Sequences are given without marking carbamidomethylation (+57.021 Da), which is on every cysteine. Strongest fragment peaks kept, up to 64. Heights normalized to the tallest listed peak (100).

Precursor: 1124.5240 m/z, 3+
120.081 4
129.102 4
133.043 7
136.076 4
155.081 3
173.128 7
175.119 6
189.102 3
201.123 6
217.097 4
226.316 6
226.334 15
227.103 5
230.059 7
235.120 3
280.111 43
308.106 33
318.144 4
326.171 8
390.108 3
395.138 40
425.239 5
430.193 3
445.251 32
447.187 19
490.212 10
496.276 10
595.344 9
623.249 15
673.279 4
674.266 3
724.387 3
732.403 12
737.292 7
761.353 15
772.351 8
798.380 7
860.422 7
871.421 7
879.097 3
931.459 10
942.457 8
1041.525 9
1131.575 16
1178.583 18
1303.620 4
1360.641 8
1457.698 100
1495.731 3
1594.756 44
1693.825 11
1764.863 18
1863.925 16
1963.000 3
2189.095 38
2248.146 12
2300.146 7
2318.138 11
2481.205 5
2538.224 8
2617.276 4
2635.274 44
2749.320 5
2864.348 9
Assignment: CFSIDNPGYEPEVVAVHPGGDTVAVGGSDGNVR - confident
Mods: only the fixed ones
Theoretical neutral mass: 3370.5524 Da
Mass error: -0.7 ppm
Bonds covered: 23 of 32
From protein: WD repeat-containing protein 1 (Wdr1, Q5RKI0)
Taxon: Rattus norvegicus
Stretches of unproven order: C1-F2, P11-E12, G20-D21, T22-V23, G26-D29, G30-V32
Fragment matches:
m/z 175.119: y(1)
m/z 445.251: y(4)
m/z 761.353: y(8)
m/z 860.422: y(9)
m/z 931.459: y(10)
m/z 1131.575: y(12)
m/z 1303.620: y(14)
m/z 1360.641: y(15)
m/z 1457.698: y(16)
m/z 1594.756: y(17)
m/z 1693.825: y(18)
m/z 1764.863: y(19)
m/z 1863.925: y(20)
m/z 1963.000: y(21)
m/z 2189.095: y(23)
m/z 2318.138: y(24)
m/z 2481.205: y(25)
m/z 2538.224: y(26)
m/z 2635.274: y(27)
m/z 2749.320: y(28)
m/z 2864.348: y(29)
m/z 308.106: b(2)
m/z 395.138: b(3)
m/z 623.249: b(5)
m/z 737.292: b(6)
m/z 2300.146: y(24)-H2O
m/z 2617.276: y(27)-H2O
m/z 490.212: b(4)-H2O
m/z 133.043: a(1)
m/z 280.111: a(2)
m/z 155.081: internal PG
m/z 173.128: internal SI-CO
m/z 201.123: internal SI
m/z 227.103: internal EP
m/z 235.120: internal HP
m/z 318.144: internal PGY
m/z 326.171: internal PEV
m/z 425.239: internal PEVV
m/z 430.193: internal SIDN
m/z 447.187: internal PGYE
m/z 496.276: internal PEVVA
m/z 595.344: internal PEVVAV
m/z 673.279: internal PGYEPE
m/z 120.081: imm. F
m/z 136.076: imm. Y

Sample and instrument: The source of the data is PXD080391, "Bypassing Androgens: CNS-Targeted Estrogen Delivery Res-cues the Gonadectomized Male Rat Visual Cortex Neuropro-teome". Derived from Rattus norvegicus. Sample details: strain: Brown Norway; material: visual cortex; treatment: orchiectomy. Digest: trypsin. Data were collected on Orbitrap Exploris 480.